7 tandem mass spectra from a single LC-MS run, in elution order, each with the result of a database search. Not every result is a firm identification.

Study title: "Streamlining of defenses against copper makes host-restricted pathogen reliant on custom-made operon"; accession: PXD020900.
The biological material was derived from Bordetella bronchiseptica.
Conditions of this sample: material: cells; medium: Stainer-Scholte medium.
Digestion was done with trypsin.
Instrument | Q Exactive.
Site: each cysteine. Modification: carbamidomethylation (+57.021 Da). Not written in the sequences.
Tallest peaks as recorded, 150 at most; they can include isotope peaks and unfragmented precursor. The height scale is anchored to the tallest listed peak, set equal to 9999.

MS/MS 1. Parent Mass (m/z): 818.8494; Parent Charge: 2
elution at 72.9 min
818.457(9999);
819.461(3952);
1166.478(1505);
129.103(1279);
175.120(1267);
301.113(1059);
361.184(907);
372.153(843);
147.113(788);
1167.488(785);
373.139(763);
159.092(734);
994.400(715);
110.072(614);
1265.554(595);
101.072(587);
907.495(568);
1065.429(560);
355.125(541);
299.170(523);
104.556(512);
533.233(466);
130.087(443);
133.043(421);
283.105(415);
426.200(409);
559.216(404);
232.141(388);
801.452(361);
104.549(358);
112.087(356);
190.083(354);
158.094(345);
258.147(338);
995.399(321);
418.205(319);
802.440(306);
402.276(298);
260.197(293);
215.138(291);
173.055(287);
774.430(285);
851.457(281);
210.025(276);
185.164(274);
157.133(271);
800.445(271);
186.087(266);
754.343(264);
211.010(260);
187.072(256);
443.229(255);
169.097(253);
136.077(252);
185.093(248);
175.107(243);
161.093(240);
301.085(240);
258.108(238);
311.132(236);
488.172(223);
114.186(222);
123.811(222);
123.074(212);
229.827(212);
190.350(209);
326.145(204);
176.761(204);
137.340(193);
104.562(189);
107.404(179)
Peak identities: 175.120 = y1 +R, 232.141 = y2 +G, 361.184 = y3 +E, 533.233 = y5 +GD, 994.400 = y9, 1065.429 = y10 +A, 1166.478 = y11 +T, 1265.554 = y12 +V, 173.055 = b2 +DG, 301.113 = b3 +Q, 372.153 = b4 +A, 158.094 = y1-NH3, 283.105 = b3-H2O, 355.125 = b4-NH3, 299.170 = internal QAV, 101.072 = Imm-Q, 112.087 = Imm-R-NH3, 133.043 = Imm-C(cam), 995.399 = y9 iso1, 1167.488 = y11 iso1
Ranking:
#1 DGQAVTASCAE(+14.02)GDEGR | probable, 85%
#2 anything else | unlikely, 15%
Calculated monoisotopic mass: 1635.6795 Da | Bonds covered: 10 of 15 | Protein: Phosphoenolpyruvate synthase (ppsA, A0ABR4RGW5) | Observed mass: 1635.684 Da

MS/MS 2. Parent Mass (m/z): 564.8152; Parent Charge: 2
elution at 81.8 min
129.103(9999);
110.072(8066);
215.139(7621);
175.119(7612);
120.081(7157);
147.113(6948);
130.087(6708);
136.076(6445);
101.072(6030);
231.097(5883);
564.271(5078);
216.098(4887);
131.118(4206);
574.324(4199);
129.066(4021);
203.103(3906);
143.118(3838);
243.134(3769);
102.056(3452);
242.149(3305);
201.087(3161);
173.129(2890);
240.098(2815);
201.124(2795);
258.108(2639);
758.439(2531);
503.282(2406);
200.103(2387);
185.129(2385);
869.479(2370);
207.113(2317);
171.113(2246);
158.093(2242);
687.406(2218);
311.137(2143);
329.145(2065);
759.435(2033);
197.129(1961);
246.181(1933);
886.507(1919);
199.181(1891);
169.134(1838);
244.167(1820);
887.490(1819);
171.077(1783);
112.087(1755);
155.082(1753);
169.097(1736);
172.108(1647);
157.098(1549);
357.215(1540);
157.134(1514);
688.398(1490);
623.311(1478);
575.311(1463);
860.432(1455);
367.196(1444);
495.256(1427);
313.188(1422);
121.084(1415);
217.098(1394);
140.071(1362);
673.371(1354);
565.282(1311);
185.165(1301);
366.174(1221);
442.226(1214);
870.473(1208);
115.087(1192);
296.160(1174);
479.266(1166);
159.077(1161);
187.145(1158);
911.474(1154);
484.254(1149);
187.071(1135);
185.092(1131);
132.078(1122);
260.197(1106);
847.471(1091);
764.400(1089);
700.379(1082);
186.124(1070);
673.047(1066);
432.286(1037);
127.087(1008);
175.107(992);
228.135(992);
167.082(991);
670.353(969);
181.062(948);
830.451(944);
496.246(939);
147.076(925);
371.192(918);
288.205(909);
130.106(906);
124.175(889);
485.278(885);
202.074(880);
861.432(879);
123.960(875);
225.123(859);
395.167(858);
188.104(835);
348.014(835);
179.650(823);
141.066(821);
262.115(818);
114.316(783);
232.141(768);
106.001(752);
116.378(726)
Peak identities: 147.113 = y1 +K, 246.181 = y2 +V, 503.282 = y4 +EQ, 574.324 = y5 +A, 687.406 = y6 +L, 758.439 = y7 +A, 886.507 = y8 +Q, 243.134 = b2 +LQ(+0.98), 371.192 = b3 +Q, 442.226 = b4 +A, 129.103 = y1-H2O, 130.087 = y1-NH3, 357.215 = y3-NH3, 485.278 = y4-H2O, 869.479 = y8-NH3, 225.123 = b2-H2O, 215.139 = a2, 313.188 = internal QAL, 329.145 = internal Q(+0.98)QA, 101.072 = Imm-Q, 102.056 = Imm-E, 130.106 = y1-H2O iso1
Ranking:
#1 LQ(+0.98)QALAEQVK | likely, 80%
#2 LQQ(+0.98)ALAEQVK | unlikely, 20%
Protein: Chaperone protein HtpG (htpG, Q7WQ31) | Observed mass: 1127.616 Da

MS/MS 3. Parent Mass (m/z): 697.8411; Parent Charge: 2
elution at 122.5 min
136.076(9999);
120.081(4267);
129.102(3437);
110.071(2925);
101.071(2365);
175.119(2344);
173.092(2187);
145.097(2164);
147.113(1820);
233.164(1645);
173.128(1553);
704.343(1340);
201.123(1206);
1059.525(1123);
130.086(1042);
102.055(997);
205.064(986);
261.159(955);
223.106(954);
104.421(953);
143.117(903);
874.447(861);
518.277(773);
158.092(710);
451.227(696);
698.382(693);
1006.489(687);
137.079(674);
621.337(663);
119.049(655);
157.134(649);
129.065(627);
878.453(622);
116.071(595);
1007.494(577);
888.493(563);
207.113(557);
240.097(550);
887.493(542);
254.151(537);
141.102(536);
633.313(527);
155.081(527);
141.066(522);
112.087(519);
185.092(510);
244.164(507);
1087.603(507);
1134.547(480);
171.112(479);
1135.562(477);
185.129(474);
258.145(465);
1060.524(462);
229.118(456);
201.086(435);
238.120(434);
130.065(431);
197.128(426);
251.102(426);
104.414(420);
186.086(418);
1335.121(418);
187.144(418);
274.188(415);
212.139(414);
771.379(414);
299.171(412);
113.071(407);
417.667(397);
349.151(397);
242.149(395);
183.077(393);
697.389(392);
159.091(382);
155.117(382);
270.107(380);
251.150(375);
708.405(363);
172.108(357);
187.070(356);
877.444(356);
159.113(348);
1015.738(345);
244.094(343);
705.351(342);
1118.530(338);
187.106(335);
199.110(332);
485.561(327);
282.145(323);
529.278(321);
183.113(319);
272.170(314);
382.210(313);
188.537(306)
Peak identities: 147.113 = y1 +K, 518.277 = y4 +E(+14.02)VE, 633.313 = y5 +D, 704.343 = y6 +A, 874.447 = y8 +GL, 1059.525 = y10 +GQ, 173.092 = b2 +TA, 129.102 = y1-H2O, 130.086 = y1-NH3, 258.145 = y2-H2O, 155.081 = b2-H2O, 145.097 = a2, 242.149 = internal GLA, 299.171 = internal QGL, 349.151 = internal YGQ, 101.071 = Imm-Q, 102.055 = Imm-E, 136.076 = Imm-Y, 137.079 = Imm-Y iso1, 705.351 = y6 iso1, 1060.524 = y10 iso1
Ranking:
#1 TAYGQGLADE(+14.02)VEK | likely, 80%
#2 TAYGQGLADEVE(+14.02)K | unlikely, 5%
#3 anything else | unlikely, 15%
Protein: Receptor family ligand-binding protein (L490_1822, A0ABR4RCL6) | Observed mass: 1393.668 Da

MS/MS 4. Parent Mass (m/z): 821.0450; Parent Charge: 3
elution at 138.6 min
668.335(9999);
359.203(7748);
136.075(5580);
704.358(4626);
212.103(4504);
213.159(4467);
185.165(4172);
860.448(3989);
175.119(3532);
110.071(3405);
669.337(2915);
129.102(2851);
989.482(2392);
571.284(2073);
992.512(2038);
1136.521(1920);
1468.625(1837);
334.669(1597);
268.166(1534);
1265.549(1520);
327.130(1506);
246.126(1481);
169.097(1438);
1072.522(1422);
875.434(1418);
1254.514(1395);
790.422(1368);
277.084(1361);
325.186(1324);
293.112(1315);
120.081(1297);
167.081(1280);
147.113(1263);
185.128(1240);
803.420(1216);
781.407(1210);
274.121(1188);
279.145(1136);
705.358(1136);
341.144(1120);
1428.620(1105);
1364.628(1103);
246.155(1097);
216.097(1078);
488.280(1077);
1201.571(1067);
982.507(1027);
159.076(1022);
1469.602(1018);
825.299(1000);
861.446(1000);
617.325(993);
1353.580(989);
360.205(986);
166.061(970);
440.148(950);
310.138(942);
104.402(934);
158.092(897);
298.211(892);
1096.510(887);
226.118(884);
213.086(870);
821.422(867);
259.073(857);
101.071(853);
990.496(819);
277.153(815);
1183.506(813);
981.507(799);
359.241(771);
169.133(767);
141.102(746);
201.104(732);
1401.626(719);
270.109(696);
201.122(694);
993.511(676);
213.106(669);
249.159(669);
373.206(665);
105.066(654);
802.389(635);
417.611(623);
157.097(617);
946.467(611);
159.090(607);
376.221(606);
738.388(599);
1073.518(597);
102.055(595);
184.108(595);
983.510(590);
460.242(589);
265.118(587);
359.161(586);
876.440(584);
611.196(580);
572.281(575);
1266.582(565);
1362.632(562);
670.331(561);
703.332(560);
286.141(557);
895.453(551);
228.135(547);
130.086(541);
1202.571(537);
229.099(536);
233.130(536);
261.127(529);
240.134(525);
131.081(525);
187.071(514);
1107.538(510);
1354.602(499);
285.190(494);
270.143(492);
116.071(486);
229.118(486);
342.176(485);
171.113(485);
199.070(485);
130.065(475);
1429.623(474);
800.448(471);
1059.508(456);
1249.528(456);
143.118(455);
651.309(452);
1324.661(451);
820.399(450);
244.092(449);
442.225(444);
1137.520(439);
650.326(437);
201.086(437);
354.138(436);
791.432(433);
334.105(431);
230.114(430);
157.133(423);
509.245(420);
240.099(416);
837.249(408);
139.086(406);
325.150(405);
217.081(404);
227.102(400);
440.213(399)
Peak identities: 175.119 = y1 +R, 359.203 = y3 +PS, 571.284 = y5 +PD, 286.141 = y5++, 668.335 = y6 +P, 334.669 = y6++, 781.407 = y7 +L, 895.453 = y8 +N, 992.512 = y9 +P, 1107.538 = y10 +D, 216.097 = b2 +SQ, 1183.506 = b11, 1254.514 = b12 +A, 1353.580 = b13 +V, 1468.625 = b14 +D, 158.092 = y1-NH3, 342.176 = y3-NH3, 650.326 = y6-H2O, 651.309 = y6-NH3, 199.070 = b2-NH3, 228.135 = internal GAV, 244.092 = internal DGA, 310.138 = internal PPD, 325.186 = internal PNL, 327.130 = internal DPN, 440.213 = internal DPNL, 101.071 = Imm-Q, 110.071 = Imm-H, 360.205 = y3 iso1, 669.337 = y6 iso1, 993.511 = y9 iso1
Ranking:
#1 SQDTLVHDDDGAVDPNLPPDPSR with an M+1 precursor | confident, 99%
Calculated monoisotopic mass: 2459.1201 Da | Bonds covered: 11 of 22 | Protein: Ubiquinol-cytochrome c reductase iron-sulfur subunit (petA, A0ABR4RLA9) | Observed mass: 2460.113 Da (M+1 peak)

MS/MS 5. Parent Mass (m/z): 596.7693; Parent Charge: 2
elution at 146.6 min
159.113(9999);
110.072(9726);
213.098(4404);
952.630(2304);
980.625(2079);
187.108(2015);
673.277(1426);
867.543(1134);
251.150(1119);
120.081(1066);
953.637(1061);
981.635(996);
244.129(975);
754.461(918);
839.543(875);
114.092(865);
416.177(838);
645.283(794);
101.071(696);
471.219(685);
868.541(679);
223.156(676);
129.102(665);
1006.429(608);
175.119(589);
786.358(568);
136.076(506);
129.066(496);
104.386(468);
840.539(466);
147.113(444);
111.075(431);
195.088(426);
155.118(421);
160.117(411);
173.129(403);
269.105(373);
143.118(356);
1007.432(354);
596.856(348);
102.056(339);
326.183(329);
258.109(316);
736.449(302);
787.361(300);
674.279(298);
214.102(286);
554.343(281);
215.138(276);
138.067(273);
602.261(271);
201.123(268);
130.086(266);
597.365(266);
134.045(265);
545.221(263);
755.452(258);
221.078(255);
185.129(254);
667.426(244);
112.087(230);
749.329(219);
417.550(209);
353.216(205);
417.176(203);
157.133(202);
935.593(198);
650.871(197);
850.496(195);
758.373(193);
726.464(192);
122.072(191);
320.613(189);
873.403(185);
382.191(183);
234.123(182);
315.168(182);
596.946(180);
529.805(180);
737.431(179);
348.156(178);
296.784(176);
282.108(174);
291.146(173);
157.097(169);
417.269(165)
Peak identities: 134.045 = y1 +D, 221.078 = y2 +S, 471.219 = y4 +HI, 602.261 = y5 +M, 749.329 = y6 +F, 1006.429 = y9 +GAE, 187.108 = b2 +SV, 244.129 = b3 +G, 315.168 = b4 +A, 159.113 = a2, 101.071 = internal GA-CO, 129.066 = internal GA, 129.102 = internal VG-CO, 157.097 = internal VG, 173.129 = internal IS-CO, 201.123 = internal IS, 223.156 = internal HI-CO, 251.150 = internal HI, 258.109 = internal GAE, 269.105 = internal MH, 348.156 = internal AEF, 382.191 = internal MHI, 416.177 = internal FMH, 545.221 = internal EFMH, 102.056 = Imm-E, 110.072 = Imm-H, 120.081 = Imm-F, 111.075 = Imm-H iso1, 160.117 = a2 iso1, 417.176 = internal FMH iso1, 1007.432 = y9 iso1
Ranking:
#1 SVGAEFMHISD | probable, 85%
#2 anything else | unlikely, 15%
Calculated monoisotopic mass: 1191.5230 Da | Bonds covered: 8 of 10 | Protein: oxoglutarate dehydrogenase (succinyl-transferring) (sucA, A0ABR4RIU2) | Observed mass: 1191.524 Da | Peptide ends: one end was not made by the enzyme

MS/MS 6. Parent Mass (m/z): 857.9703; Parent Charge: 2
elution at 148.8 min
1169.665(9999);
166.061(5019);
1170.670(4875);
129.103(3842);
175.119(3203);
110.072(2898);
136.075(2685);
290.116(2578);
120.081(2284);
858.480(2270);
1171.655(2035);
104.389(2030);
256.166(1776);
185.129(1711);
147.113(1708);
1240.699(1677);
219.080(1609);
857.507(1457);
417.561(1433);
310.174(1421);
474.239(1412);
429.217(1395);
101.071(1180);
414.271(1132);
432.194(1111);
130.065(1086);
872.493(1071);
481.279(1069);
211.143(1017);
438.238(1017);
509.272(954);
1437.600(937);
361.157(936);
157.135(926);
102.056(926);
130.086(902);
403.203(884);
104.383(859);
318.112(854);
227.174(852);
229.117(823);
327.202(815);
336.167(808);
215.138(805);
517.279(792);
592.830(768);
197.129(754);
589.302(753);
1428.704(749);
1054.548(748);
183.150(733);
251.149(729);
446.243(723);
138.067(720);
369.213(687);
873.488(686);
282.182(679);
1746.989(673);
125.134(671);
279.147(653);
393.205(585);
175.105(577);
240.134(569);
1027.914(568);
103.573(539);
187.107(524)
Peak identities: 175.119 = y1 +R, 589.302 = y5, 872.493 = y8 +ALV, 1169.665 = y11 +PTV, 1240.699 = y12 +A, 185.129 = b2 +LA, 256.166 = b3 +A, 403.203 = b4 +M(+15.99), 474.239 = b5 +A, 481.279 = b6-CH4SO, 157.135 = a2, 446.243 = a5, 240.134 = internal AAP, 290.116 = internal AAM(+15.99), 361.157 = internal AAM(+15.99)A, 369.213 = internal APTV, 101.071 = Imm-Q, 1170.670 = y11 iso1
Ranking:
#1 LAAM(+15.99)AAPTVALVTNAQR with an M+1 precursor | confident, 99%
Calculated monoisotopic mass: 1712.9243 Da | Bonds covered: 8 of 16 | Protein: Multifunctional fusion protein (murE, A0ABR4R9Y4) | Observed mass: 1713.926 Da (M+1 peak)

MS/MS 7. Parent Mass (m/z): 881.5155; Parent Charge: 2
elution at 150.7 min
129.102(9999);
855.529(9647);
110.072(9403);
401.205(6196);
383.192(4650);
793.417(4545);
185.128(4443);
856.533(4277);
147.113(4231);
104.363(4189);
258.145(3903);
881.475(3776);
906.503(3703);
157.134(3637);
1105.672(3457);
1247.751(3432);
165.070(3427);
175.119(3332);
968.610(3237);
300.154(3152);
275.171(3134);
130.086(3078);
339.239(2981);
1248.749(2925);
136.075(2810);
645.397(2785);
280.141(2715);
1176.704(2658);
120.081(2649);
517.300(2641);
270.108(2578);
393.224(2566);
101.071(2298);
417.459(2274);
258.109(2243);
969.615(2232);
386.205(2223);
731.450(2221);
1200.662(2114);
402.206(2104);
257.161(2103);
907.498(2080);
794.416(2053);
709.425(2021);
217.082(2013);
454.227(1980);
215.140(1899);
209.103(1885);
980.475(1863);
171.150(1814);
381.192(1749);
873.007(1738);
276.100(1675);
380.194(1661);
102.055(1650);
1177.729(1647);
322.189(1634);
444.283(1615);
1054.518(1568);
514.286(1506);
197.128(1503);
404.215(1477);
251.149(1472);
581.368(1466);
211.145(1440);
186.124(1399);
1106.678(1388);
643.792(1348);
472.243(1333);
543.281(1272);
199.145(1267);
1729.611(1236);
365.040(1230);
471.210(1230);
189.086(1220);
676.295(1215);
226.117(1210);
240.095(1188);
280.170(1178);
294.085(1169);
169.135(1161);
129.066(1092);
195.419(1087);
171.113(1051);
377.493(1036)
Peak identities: 147.113 = y1 +K, 275.171 = y2 +Q, 404.215 = y3 +E, 517.300 = y4 +L, 645.397 = y5 +K, 855.529 = y7 +PL, 968.610 = y8 +L, 1105.672 = y9 +H, 1176.704 = y10 +A, 1247.751 = y11 +A, 731.450 = y13++ +TI, 185.128 = b2 +LA, 300.154 = b3 +D, 401.205 = b4 +T, 514.286 = b5 +I, 793.417 = b8 +AAH, 906.503 = b9 +L, 129.102 = y1-H2O, 130.086 = y1-NH3, 257.161 = y2-H2O, 258.145 = y2-NH3, 386.205 = y3-H2O, 383.192 = b4-H2O, 157.134 = a2, 189.086 = internal DT-CO, 197.128 = internal TI-H2O, 209.103 = internal AH, 211.145 = internal LP, 215.140 = internal TI, 217.082 = internal DT, 251.149 = internal HL, 258.109 = internal EQ, 280.141 = internal AAH, 322.189 = internal AHL, 339.239 = internal PLK, 393.224 = internal IAAH, 581.368 = internal PLKLE, 709.425 = internal PLKLEQ, 101.071 = Imm-Q, 102.055 = Imm-E, 110.072 = Imm-H, 402.206 = b4 iso1, 794.416 = b8 iso1, 856.533 = y7 iso1, 907.498 = b9 iso1, 969.615 = y8 iso1, 1106.678 = y9 iso1, 1248.749 = y11 iso1
Ranking:
#1 LADTIAAHLPLKLEQK with an M+1 precursor | confident, 99%
Calculated monoisotopic mass: 1760.0196 Da | Bonds covered: 13 of 15 | Protein: Lon protease (lon_2, A0ABR4R9Y2) | Observed mass: 1761.016 Da (M+1 peak)